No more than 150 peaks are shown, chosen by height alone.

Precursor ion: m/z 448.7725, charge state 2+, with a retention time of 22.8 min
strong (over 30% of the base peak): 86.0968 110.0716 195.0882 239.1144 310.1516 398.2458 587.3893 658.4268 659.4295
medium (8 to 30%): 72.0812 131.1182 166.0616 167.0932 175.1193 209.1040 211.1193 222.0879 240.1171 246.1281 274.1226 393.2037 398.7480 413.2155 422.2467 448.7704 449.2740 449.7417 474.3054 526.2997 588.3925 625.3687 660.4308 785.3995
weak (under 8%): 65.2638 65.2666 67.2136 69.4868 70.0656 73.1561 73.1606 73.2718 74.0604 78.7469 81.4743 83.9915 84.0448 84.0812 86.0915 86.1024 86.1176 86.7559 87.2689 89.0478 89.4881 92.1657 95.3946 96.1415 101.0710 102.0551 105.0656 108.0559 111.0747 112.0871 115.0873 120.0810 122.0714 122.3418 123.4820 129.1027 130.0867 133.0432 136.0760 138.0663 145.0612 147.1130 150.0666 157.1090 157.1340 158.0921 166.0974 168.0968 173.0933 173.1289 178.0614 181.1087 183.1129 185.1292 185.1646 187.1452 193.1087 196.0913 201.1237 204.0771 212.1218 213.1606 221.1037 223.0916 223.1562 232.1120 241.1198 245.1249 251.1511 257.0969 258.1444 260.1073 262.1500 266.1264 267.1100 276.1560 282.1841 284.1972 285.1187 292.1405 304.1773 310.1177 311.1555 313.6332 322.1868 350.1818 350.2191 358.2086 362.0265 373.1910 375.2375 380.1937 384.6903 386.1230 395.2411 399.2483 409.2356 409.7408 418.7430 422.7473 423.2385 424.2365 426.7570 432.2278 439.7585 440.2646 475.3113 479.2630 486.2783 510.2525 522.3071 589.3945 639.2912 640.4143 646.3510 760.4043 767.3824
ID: THAIVISR
Certainty: 0.99
PTMs: none
Theoretical neutral mass: 895.5240 Da
Mass error: +7.2 ppm
Bonds covered: 7 of 7
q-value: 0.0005
Protein's organism: Mus musculus
Residues the ladder does not order: none
Peaks accounted for:
y1: 175.1193
y2: 262.1500
y3: 375.2375
y4: 474.3054
y5: 587.3893
y6: 658.4268
y7 2+: 398.2458
b2: 239.1144
b3: 310.1516
b4: 423.2385
b5: 522.3071
y1-H2O: 157.1090
y1-NH3: 158.0921
y2-NH3: 245.1249
y3-NH3: 358.2086
y6-H2O: 640.4143
b2-H2O: 221.1037
b3-H2O: 292.1405
a1: 74.0604
a2: 211.1193
a4: 395.2411
p 2+: 448.7704
int(AI-CO): 157.1340
int(IS-CO): 173.1289
int(HA-CO): 181.1087
int(IS-H2O): 183.1129
int(AI): 185.1292
int(IV-CO): 185.1646
int(IS): 201.1237
int(HA): 209.1040
int(IV): 213.1606
int(AIV): 284.1972
int(HAI): 322.1868
V immonium: 72.0812
L/I immonium: 86.0968
H immonium: 110.0716
R-NH3 immonium: 112.0871
H immonium isotope: 111.0747
a2 isotope: 212.1218
b2 isotope: 240.1171
b2 2nd isotope: 241.1198
b3 isotope: 311.1555
y7 2+ isotope: 398.7480
y7 2+ 2nd isotope: 399.2483
p 2+ isotope: 449.2740
y4 isotope: 475.3113
y5 isotope: 588.3925
y5 2nd isotope: 589.3945
y6 isotope: 659.4295
y6 2nd isotope: 660.4308

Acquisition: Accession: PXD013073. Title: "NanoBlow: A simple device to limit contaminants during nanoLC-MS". This sample is of Mus musculus origin. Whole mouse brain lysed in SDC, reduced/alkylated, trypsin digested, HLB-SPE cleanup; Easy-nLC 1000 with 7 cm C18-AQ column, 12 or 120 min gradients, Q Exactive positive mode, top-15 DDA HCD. Sample details: material: brain tryptic digest; dose: 100 ng peptide injected. Digested with trypsin. Fragmentation: HCD; instrument: Q Exactive.